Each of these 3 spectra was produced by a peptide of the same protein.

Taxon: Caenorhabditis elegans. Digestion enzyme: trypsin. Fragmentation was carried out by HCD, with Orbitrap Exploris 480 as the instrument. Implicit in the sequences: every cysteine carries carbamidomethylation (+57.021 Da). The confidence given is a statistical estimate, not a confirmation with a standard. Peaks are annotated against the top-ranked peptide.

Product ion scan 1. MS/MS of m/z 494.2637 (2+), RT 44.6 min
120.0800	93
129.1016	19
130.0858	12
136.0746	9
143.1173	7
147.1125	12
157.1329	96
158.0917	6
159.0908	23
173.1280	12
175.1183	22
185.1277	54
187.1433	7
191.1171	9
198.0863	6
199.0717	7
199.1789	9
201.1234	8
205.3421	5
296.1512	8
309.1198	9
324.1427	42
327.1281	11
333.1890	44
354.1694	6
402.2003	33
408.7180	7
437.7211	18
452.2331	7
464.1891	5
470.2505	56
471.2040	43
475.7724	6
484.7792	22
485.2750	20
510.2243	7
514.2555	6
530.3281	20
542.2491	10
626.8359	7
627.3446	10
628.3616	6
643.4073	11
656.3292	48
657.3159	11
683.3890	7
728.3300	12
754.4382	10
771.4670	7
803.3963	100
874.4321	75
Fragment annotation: 803.3963 y5, 157.1329 a2, 120.0800 F immonium, 874.4321 y6, 470.2505 y3, 185.1277 b2, 656.3292 y4, 333.1890 y2, 324.1427 int. WH, 402.2003 y5++, 159.0908 W immonium, 129.1016 y1-H2O, 437.7211 y6++, 130.0858 y1-NH3, 147.1125 y1, 542.2491 int. AFWH, 296.1512 int. WH-CO, 510.2243 int. WHW
Candidates: {"LAFWHWK": 0.99}

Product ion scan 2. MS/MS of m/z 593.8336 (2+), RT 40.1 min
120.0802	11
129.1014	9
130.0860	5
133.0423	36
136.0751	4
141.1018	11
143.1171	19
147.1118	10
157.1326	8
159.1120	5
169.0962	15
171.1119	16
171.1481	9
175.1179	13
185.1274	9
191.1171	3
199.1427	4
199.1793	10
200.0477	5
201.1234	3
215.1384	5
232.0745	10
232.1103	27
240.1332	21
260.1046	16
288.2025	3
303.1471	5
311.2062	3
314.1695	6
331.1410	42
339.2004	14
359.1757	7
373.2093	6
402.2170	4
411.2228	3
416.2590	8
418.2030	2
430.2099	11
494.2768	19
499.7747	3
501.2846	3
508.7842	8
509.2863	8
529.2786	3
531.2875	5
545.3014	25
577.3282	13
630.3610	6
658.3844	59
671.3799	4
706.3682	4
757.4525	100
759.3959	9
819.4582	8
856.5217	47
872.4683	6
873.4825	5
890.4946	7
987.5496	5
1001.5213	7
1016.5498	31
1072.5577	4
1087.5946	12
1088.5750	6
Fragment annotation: 757.4525 y6, 658.3844 y5, 856.5217 y7, 331.1410 b3, 133.0423 C(cam) immonium, 1016.5498 y8, 232.1103 int. CV-CO, 545.3014 y4, 143.1171 a2, 260.1046 int. CV, 171.1119 b2, 175.1179 y1, 1087.5946 y9, 430.2099 b4, 232.0745 int. AC, 171.1481 int. VV-CO, 416.2590 y3, 509.2863 y8++ M+1, 508.7842 y8++, 359.1757 int. CVV, 303.1471 a3, 199.1427 int. VV, 402.2170 a4, 288.2025 y2, 529.2786 b5, 501.2846 a5, 499.7747 y8-H2O++
Candidates: {"VACVVLEQLR": 0.99}

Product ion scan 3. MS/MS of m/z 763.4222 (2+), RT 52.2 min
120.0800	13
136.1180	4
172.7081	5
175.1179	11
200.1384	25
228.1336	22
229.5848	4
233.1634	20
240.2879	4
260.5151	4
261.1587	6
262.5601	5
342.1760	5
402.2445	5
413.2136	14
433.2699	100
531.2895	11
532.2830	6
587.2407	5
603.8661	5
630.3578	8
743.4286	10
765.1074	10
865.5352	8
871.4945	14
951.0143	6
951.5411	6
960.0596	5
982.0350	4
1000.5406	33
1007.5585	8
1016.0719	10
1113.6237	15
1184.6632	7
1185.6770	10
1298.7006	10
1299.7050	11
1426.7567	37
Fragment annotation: 1000.5406 y8, 200.1384 a2, 228.1336 b2, 1113.6237 y9, 871.4945 y7, 413.2136 b4, 1299.7050 y11 M+1, 531.2895 y4, 175.1179 y1, 1298.7006 y11, 1185.6770 y10 M+1, 630.3578 y5, 1184.6632 y10, 342.1760 b3, 402.2445 y3
Candidates: {"NLNAIEQLVEVQR": 0.99}

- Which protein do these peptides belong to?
  Cell death abnormality protein 12 (ced-12, Q8STE5).

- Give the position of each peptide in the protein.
  NLNAIEQLVEVQR (313-325), VACVVLEQLR (473-482), LAFWHWK (570-576).

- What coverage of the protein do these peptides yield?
  Residue count: 30 covered of 731 total (4%).